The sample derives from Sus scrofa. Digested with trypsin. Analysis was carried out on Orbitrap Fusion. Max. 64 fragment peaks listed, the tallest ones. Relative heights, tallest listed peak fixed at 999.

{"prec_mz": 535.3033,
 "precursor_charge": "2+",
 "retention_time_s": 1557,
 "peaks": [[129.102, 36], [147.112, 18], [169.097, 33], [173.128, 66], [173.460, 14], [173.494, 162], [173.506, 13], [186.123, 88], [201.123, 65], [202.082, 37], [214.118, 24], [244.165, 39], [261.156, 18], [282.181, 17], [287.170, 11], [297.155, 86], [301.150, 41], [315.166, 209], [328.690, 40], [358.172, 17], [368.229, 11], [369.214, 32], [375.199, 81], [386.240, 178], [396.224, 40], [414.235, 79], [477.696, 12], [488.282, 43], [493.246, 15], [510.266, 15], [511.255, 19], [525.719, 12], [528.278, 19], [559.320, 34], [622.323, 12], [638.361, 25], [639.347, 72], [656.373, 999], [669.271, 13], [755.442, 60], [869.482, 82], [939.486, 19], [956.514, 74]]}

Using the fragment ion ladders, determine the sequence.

The precursor has m/z 535.3033 and charge 2+, which gives a neutral mass of 1068.592 Da.

The y series goes from the C-terminus, and its starting value is water plus a proton (19.018):
y1 147.112: +128.094 = K
y2 261.156: +114.044 = N
y3 375.199: +114.043 = N
y4 488.282: +113.083 = L/I
y5 559.320: +71.038 = A
y6 656.373: +97.053 = P
y7 755.442: +99.069 = V
y8 869.482: +114.040 = N
y9 956.514: +87.032 = S
Whole peptide (MH+) minus the last y ion: 113.09 = L/I

b-ion series, N-terminus onward, starting at 1.007 (a proton):
b2 201.123: +200.116 = tentatively L/I + S, or T + V, order unknown
b3 315.166: +114.043 = N
b4 414.235: +99.069 = V

So the match is ISNVPAINNK, and its mass works out to 1068.593 Da. Caveat: nothing in these steps tells L from I.

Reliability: 99%
Marked peaks: {"y1": 147.112, "y2": 261.156, "y3": 375.199, "y4": 488.282, "y5": 559.320, "y6": 656.373, "y6++": 328.690, "y7": 755.442, "y8": 869.482, "y9": 956.514, "b2": 201.123, "b3": 315.166, "b4": 414.235, "y1-H2O": 129.102, "y3-NH3": 358.172, "y6-NH3": 639.347, "y9-NH3": 939.486, "b3-H2O": 297.155, "b4-H2O": 396.224, "a2": 173.128, "a3": 287.170, "a4": 386.240, "int. PA": 169.097, "int. NV-CO": 186.123, "int. SN": 202.082, "int. NV": 214.118, "int. PAI": 282.181, "int. SNV": 301.150, "int. PAINN": 510.266}